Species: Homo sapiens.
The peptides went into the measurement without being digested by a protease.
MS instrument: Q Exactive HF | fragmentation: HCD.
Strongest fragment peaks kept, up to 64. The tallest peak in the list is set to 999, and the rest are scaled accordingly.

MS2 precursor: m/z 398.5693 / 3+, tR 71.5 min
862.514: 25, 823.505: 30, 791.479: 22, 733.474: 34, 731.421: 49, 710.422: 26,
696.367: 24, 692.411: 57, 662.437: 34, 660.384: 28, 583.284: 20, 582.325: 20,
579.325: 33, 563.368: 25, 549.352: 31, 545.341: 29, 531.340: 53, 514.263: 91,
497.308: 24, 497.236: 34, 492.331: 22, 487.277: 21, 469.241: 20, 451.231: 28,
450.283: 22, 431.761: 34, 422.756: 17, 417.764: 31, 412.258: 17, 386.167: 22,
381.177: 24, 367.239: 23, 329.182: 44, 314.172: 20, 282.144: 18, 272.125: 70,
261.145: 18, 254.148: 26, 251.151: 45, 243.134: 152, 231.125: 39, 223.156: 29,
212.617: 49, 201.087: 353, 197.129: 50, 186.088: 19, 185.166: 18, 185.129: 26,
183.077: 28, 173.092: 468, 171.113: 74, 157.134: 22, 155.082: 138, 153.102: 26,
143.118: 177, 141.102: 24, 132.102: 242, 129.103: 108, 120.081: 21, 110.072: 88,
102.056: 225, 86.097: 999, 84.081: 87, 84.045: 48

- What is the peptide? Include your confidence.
  - AEAVLKHIAEL 0.99

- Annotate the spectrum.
  132.102 (y1); 261.145 (y2); 582.325 (y5); 710.422 (y6); 823.505 (y7); 412.258 (y7(2+)); 497.308 (y9(2+)); 201.087 (b2); 272.125 (b3); 862.514 (b8); 431.761 (b8(2+)); 243.134 (y2-H2O); 314.172 (y3-H2O); 692.411 (y6-H2O); 183.077 (b2-H2O); 731.421 (b7-H2O); 422.756 (b8-H2O(2+)); 173.092 (a2); 143.118 (AV-CO internal); 157.134 (IA-CO internal); 171.113 (AV internal); 185.129 (IA internal); 223.156 (HI-CO internal); 251.151 (HI internal); 450.283 (KHIA internal); 451.231 (HIAE internal); 492.331 (LKHI internal); 84.045 (immonium E-H2O); 84.081 (immonium K-NH3); 86.097 (immonium L/I); 102.056 (immonium E); 110.072 (immonium H)

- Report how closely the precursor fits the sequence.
  The error is +3.8 ppm, given a calculated m/z of 398.5678.